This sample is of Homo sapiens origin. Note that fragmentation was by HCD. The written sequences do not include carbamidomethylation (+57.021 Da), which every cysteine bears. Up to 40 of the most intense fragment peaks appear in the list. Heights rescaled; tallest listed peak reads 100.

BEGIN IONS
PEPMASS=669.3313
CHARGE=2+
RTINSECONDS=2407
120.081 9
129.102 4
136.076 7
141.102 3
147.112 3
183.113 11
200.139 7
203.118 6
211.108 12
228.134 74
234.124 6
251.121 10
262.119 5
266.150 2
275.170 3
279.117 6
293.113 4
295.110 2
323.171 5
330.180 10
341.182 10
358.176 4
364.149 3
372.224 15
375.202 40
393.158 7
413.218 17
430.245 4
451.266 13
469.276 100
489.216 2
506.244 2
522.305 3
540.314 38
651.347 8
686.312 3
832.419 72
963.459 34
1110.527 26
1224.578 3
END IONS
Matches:
1) LNFMYEAPPGAK: 99%
Modified residues: none
Chemical formula: C62H92N14O17S
Monoisotopic mass: 1336.6486 Da
Precursor mass error: -0.4 ppm
Bond coverage: 9 of 11
Protein match: Corepressor interacting with RBPJ 1 (CIR1, Q86X95)
Species: Homo sapiens
Neutral mass: 1336.648 Da
Residues whose order the peaks leave open: Y5-E6, G10-A11
Fragment ions: 120.08 imm(F) | 129.10 y1-H2O | 136.08 imm(Y) | 147.11 y1 | 200.14 a2 | 211.11 b2-NH3 | 228.13 b2 | 234.12 int NF-CO | 251.12 int FM-CO | 262.12 int NF | 266.15 int APP | 275.17 y3 | 279.12 int FM | 293.11 int YE | 295.11 int MY | 323.17 int APPG | 358.18 b3-NH3 | 364.15 int YEA | 372.22 y4 | 375.20 b3 | 393.16 int NFM | 469.28 y5 | 489.22 b4-NH3 | 506.24 b4 | 540.31 y6 | 651.35 y7-H2O | 832.42 y8 | 963.46 y9 | 1110.53 y10 | 1224.58 y11